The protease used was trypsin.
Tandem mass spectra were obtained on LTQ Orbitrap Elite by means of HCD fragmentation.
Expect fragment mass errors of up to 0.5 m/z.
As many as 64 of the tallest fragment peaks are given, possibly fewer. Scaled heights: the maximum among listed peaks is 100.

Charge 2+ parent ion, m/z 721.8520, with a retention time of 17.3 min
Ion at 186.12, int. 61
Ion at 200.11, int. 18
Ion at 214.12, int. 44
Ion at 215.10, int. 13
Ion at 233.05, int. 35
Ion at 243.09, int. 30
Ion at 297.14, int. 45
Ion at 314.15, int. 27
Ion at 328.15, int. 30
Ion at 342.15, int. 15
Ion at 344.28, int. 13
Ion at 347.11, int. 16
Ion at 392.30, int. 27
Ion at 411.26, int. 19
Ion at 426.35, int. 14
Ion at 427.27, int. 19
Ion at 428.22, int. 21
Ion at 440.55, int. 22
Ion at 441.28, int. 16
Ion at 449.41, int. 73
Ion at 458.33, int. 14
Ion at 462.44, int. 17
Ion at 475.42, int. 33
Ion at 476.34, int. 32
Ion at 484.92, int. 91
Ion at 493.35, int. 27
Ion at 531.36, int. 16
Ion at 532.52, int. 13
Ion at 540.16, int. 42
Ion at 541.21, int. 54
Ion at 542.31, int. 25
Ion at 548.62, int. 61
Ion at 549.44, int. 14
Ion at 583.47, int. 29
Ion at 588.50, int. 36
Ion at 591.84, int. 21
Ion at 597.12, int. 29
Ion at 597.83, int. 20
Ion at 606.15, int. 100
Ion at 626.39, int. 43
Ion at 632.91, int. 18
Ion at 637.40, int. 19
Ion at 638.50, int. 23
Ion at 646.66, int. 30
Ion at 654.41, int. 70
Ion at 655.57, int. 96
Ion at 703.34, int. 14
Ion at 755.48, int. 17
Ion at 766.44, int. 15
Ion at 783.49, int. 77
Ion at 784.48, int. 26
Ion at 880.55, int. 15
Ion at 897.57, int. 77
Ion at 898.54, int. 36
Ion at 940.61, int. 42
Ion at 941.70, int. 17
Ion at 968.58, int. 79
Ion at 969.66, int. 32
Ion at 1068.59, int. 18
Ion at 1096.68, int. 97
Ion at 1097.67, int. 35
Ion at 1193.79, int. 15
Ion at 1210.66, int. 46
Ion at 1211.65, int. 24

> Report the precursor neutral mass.
The value is 1441.689 Da, the product of (m/z − 1.00728) and 2.

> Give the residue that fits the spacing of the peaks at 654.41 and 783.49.
They sit 129.08 apart, and that matches glutamate (E) (residue mass 129.04).

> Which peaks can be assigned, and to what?
233.05,y2
347.11,y3
475.42,y4
328.15,b3
427.27,b4
541.21,b5
654.41,b6
783.49,b7
392.30,b7^2
897.57,b8
449.41,b8^2
968.58,b9
484.92,b9^2
1096.68,b10
1210.66,b11
655.57,b12^2
458.33,y4-NH3
637.40,b6-NH3
766.44,b7-NH3
880.55,b8-NH3
755.48,a7
1068.59,a10
542.31,b5 13C
784.48,b7 13C
898.54,b8 13C
969.66,b9 13C
1097.67,b10 13C
1211.65,b11 13C

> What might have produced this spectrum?
  NGRVNIENAQNVD	high, 99%